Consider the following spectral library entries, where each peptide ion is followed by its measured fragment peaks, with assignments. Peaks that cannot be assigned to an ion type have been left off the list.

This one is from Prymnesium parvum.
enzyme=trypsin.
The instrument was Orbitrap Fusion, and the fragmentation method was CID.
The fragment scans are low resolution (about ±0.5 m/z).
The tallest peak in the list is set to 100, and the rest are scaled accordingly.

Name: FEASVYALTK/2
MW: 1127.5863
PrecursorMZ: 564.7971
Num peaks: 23
248.2 5 y_2
249.1 36 a_2
277.1 64 b_2
348.2 19 b_3
361.3 5 y_3
417.2 3 b_4-H2O
432.3 6 y_4
435.2 6 b_4
516.2 10 b_5-H2O
534.3 11 b_5
535.4 3 b_5 iso1
555.8 18 precursor-H2O++
595.4 29 y_5
596.4 8 y_5 iso1
694.4 12 y_6
695.4 3 y_6 iso1
781.5 29 y_7
782.4 11 y_7 iso1
852.5 100 y_8
853.5 43 y_8 iso1
863.5 3 b_8-H2O
981.6 4 y_9
982.5 3 b_9
Confidence: very high

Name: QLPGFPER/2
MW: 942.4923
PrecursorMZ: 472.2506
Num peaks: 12
214.2 19 a_2
224.1 5 b_2-H2O
242.2 30 b_2
351.7 45 y_6++
401.2 40 y_3
402.2 8 y_3 iso1
463.3 100 precursor-H2O++
526.2 24 b_5-NH3
527.3 7 b_5-NH3 iso1
530.3 2 y_4-H2O
702.5 62 y_6
703.4 26 y_6 iso1
Confidence: high

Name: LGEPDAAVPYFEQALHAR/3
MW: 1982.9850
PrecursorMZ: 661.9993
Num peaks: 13
300.2 22 b_3
383.3 3 y_3
397.2 3 b_4
562.4 52 y_15+++
583.3 6 b_6
616.3 11 y_10++
665.9 7 y_11++
735.4 11 b_8-H2O
736.3 4 b_8-H2O iso1
843.0 100 y_15++
898.4 19 y_16-H2O++
905.6 4 b_17++
1231.7 6 y_10
Confidence: very high

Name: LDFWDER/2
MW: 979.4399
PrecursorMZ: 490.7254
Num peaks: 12
157.1 38 y_1-H2O
175.1 48 y_1
201.1 48 a_2
229.2 59 b_2
304.2 28 y_2
419.2 21 y_3
481.7 96 precursor-H2O++
605.3 38 y_4
677.3 19 b_5
752.4 100 y_5
806.4 19 b_6
867.5 7 y_6
Confidence: very high

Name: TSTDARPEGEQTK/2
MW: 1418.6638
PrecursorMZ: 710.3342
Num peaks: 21
248.2 19 y_2
346.3 8 y_6++
358.3 19 y_3-H2O
376.1 10 y_3
458.2 9 b_5-H2O
476.3 29 b_5
508.3 100 y_9++
562.4 29 y_5
615.4 8 b_6-NH3
632.3 28 b_6
637.4 10 b_12++
674.4 22 y_6-NH3
701.3 53 precursor-H2O++
788.4 49 y_7
858.4 38 b_8
944.5 12 y_8
1015.6 32 y_9
1044.5 37 b_10
1130.6 12 y_10
1172.6 43 b_11
1273.6 23 b_12
Confidence: very high